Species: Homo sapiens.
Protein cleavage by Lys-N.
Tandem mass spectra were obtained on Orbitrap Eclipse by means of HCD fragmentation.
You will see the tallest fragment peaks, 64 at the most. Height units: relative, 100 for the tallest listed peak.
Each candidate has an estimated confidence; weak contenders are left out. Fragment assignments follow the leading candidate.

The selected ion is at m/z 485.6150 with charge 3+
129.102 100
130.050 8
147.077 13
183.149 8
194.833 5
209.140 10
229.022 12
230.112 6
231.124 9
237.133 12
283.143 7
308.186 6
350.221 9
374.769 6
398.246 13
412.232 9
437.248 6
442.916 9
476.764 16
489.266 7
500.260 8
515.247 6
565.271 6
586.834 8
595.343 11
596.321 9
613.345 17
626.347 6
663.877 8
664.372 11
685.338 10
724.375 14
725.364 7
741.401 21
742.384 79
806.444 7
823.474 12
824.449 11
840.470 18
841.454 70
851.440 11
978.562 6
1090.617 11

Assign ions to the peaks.
230.11 y2 | 500.26 y4 | 613.35 y5 | 741.40 y6 | 840.47 y7 | 489.27 y8++ | 1090.62 y9 | 595.34 y10++ | 663.88 y11++ | 442.92 y11+++ | 308.19 b5++ | 596.32 y5-NH3 | 724.38 y6-NH3 | 412.23 y7-NH3++ | 586.83 y10-NH3++ | 350.22 int. HVL

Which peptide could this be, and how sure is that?
KHVLHVQLNRPN (prob. 99%)